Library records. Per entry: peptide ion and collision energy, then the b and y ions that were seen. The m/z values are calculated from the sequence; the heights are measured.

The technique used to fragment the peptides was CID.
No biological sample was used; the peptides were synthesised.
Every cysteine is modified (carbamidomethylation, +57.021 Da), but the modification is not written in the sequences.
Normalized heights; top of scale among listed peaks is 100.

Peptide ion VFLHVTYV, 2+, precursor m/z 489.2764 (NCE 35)
247.144: 14 [b2]; 281.150: 47 [y2]; 360.228: 2 [b3]; 382.197: 6 [y3]; 430.737: 47 [b7²⁺]; 439.742: 5 [y7²⁺]
481.266: 20 [y4]; 497.287: 5 [b4]; 596.355: 14 [b5]; 618.325: 4 [y5]; 697.403: 66 [b6]; 731.409: 38 [y6]
860.466: 100 [b7]; 878.477: 7 [y7]

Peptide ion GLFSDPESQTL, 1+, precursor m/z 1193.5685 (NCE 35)
448.240: 2 [y4]; 520.240: 2 [b5]; 674.336: 94 [y6]; 746.336: 22 [b7]; 789.362: 9 [y7]; 833.368: 28 [b8]
876.395: 7 [y8]; 961.426: 100 [b9]; 1023.463: 18 [y9]; 1062.474: 86 [b10]

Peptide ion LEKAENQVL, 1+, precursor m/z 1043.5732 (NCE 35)
371.229: 1 [b3]; 442.266: 5 [b4]; 571.309: 22 [b5]; 673.352: 2 [y6]; 685.352: 15 [b6]; 801.446: 34 [y7]
813.410: 30 [b7]; 912.479: 100 [b8]; 930.489: 5 [y8]

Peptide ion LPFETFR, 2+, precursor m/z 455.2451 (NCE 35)
211.144: 5 [b2]; 276.642: 2 [y4²⁺]; 322.187: 1 [y2]; 350.177: 8 [y5²⁺]; 358.213: 2 [b3]; 398.703: 100 [y6²⁺]
423.235: 9 [y3]; 487.255: 2 [b4]; 552.278: 8 [y4]; 699.346: 30 [y5]; 796.399: 8 [y6]

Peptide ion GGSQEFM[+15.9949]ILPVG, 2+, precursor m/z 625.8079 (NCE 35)
272.160: 58 [y3]; 385.245: 27 [y4]; 459.183: 13 [b5]; 498.329: 5 [y5]; 606.252: 17 [b6]; 645.364: 15 [y6]
753.287: 7 [b7]; 792.432: 20 [y7]; 866.371: 32 [b8]; 921.475: 2 [y8]; 979.455: 100 [b9]

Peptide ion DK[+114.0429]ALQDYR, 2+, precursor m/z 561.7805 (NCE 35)
175.119: 3 [y1]; 338.182: 100 [y2]; 358.172: 20 [b2]; 393.193: 1 [b6²⁺]; 429.209: 22 [b3]; 453.209: 26 [y3]
504.267: 26 [y7²⁺]; 542.293: 19 [b4]; 581.268: 31 [y4]; 670.352: 16 [b5]; 694.352: 39 [y5]; 765.389: 79 [y6]
785.379: 65 [b6]; 948.442: 6 [b7]

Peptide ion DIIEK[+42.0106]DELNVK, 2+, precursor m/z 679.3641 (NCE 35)
229.118: 6 [b2]; 246.181: 6 [y2]; 342.202: 8 [b3]; 360.224: 15 [y3]; 378.692: 3 [b6²⁺]; 443.214: 3 [b7²⁺]
444.245: 3 [y7²⁺]; 471.245: 8 [b4]; 473.308: 11 [y4]; 499.756: 1 [b8²⁺]; 508.767: 3 [y8²⁺]; 556.777: 5 [b9²⁺]
565.309: 100 [y9²⁺]; 602.351: 8 [y5]; 606.311: 4 [b10²⁺]; 641.350: 16 [b5]; 717.378: 25 [y6]; 756.377: 6 [b6]
885.420: 8 [b7]; 887.483: 25 [y7]; 998.504: 19 [b8]; 1016.526: 36 [y8]; 1112.547: 9 [b9]; 1129.610: 13 [y9]
1211.615: 20 [b10]

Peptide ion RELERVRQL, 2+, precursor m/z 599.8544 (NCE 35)
258.169: 5 [y4²⁺]; 336.219: 5 [y5²⁺]; 399.235: 11 [b3]; 416.262: 5 [y3]; 457.283: 20 [y7²⁺]; 470.278: 100 [b7²⁺]
515.330: 16 [y4]; 521.804: 91 [y8²⁺]; 528.278: 43 [b4]; 534.307: 75 [b8²⁺]; 671.431: 32 [y5]; 684.379: 9 [b5]
783.447: 5 [b6]; 800.474: 5 [y6]; 913.558: 23 [y7]; 1042.600: 11 [y8]